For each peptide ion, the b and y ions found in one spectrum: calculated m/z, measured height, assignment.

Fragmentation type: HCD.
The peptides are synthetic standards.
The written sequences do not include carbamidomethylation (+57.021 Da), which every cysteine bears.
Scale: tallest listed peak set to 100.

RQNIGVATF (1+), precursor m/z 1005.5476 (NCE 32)
267.134 52 y2
285.167 90 b2
399.210 60 b3
512.294 56 b4
569.315 66 b5
840.469 100 b8

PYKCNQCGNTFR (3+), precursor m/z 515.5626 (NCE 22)
175.119 8 y1
261.123 13 b2
332.150 4 b5++
377.669 10 y6++
396.179 14 b6++
423.235 10 y3
441.698 4 y7++
476.194 12 b7++
537.278 8 y4
561.726 2 b9++
578.735 8 y9++
594.299 42 y5
612.250 3 b10++
642.782 76 y10++
663.292 4 b5
724.314 100 y11++
754.330 36 y6
882.389 2 y7

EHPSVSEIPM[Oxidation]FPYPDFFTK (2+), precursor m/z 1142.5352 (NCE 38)
147.113 7 y1
248.160 21 y2
267.109 100 b2
364.162 6 b3
395.229 16 y3
451.194 6 b4
542.297 24 y4
550.262 5 b5
754.377 78 y6
766.337 25 b7
879.421 23 b8
917.440 7 y7
917.442 7 y15++
1014.493 52 y8
1161.562 21 y9
1405.650 15 y11

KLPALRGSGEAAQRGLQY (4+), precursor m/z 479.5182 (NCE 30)
182.081 100 y1
242.186 36 b2
310.140 3 y2
412.261 1 b8++
418.225 3 y7++
440.772 8 b9++
498.283 19 b15+++
505.293 34 b10++
535.978 55 b16+++
540.812 38 b11++
576.330 6 b12++
578.664 32 b17+++
636.346 5 y5
764.405 6 y6
803.463 16 b16++
835.442 1 y7

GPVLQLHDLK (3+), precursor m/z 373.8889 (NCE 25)
147.113 30 y1
155.081 100 b2
254.150 20 b3
256.645 4 y4++
260.197 93 y2
313.187 3 y5++
367.234 4 b4
375.224 20 y3
377.216 14 y6++
430.735 6 b8++
433.758 95 y7++
483.293 80 y8++
495.293 1 b5
512.283 38 y4
531.819 5 y9++
625.367 59 y5
753.425 50 y6
860.462 1 b8
866.509 17 y7
965.578 1 y8

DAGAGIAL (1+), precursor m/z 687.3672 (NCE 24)
203.139 3 y2
244.093 2 b3
315.130 8 b4
316.223 2 y3
372.151 29 b5
373.245 9 y4
444.282 4 y5
485.235 100 b6
501.303 14 y6
556.273 63 b7
572.340 3 y7

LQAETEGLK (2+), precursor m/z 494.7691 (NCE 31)
147.113 14 y1
242.150 37 b2
260.197 3 y2
313.187 4 b3
317.218 14 y3
338.679 1 y6++
438.227 5 y8++
442.230 1 b4
446.261 4 y4
547.309 13 y5
676.351 15 y6
747.388 100 y7
875.447 12 y8

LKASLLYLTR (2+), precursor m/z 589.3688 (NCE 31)
175.119 3 y1
242.186 15 b2
276.167 2 y2
313.223 6 b3
389.251 3 y3
400.255 2 b4
513.340 3 b5
532.827 24 y9++
552.314 11 y4
626.424 2 b6
665.398 15 y5
778.482 10 y6
789.487 1 b7
865.514 31 y7
936.551 100 y8
1003.619 1 b9
1064.646 3 y9

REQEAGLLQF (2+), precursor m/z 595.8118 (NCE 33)
166.086 65 y1
294.145 8 y2
307.648 2 b5++
336.159 3 b6++
392.701 2 b7++
407.229 2 y3
543.252 7 b4
614.289 6 b5
671.311 47 b6
784.395 100 b7
897.479 56 b8

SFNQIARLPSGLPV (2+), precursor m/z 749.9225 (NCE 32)
118.086 1 y1
215.139 100 y2
235.108 3 b2
328.223 1 y3
349.151 2 b3
409.219 1 b7++
465.761 1 b8++
477.209 3 b4
511.821 1 y10++
514.288 1 b9++
557.804 1 b10++
569.329 3 y6
586.315 4 b11++
590.293 1 b5
642.857 1 b12++
661.330 1 b6
682.413 1 y7
691.383 1 b13++
817.432 5 b7
838.515 3 y8
909.552 10 y9
930.516 6 b8
1022.636 5 y10
1027.568 1 b9
1114.600 1 b10
1150.694 2 y11
1171.622 7 b11
1264.737 1 y12
1284.706 30 b12

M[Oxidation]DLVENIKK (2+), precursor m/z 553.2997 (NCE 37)
147.113 33 y1
263.070 100 b2
275.208 56 y2
365.727 2 y6++
376.154 79 b3
388.292 12 y3
422.269 4 y7++
475.222 6 b4
479.782 1 y8++
502.335 23 y4
604.265 3 b5
631.377 49 y5
718.308 1 b6
730.446 58 y6
831.392 1 b7
843.530 22 y7
958.557 12 y8